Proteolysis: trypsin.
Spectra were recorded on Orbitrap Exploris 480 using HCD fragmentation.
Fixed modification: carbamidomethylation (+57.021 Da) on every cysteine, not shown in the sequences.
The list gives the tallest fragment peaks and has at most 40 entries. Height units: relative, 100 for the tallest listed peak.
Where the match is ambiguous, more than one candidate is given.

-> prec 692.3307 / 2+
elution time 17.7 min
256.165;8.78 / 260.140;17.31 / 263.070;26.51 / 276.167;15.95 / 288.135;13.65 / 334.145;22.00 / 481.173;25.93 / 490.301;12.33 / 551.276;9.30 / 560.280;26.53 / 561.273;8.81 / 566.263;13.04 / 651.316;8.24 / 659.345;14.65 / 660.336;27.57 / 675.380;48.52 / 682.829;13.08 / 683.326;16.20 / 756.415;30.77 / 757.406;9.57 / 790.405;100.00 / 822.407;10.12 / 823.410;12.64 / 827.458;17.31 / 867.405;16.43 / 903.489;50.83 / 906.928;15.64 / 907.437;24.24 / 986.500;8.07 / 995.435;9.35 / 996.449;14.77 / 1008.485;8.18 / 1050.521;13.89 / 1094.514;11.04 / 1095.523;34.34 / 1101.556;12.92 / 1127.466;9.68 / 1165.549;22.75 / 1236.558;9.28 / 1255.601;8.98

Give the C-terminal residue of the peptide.
R, arginine.

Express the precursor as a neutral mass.
(m/z − 1.00728) × 2 = 1382.647 Da.

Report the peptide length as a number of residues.
The peptide has 12 residues.

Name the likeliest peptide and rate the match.
FADM[+15.9949]IDGQTITR, probability 99%

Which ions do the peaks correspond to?
  790.405 y7+
  903.489 y8+
  675.380 y6+
  660.336 precursor-CH4SO++
  263.070 int DM[+15.9949]
  481.173 b4+
  1165.549 y10+
  334.145 b3+
  683.326 precursor-H2O++
  276.167 y2+
  1050.521 y9+
  1101.556 y10-CH4SO+
  490.301 y4+

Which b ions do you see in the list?
b3 and b4.

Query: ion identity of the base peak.
m/z 790.405 corresponds to y7+, i.e. the last 7 residues (DGQTITR), charge 1+.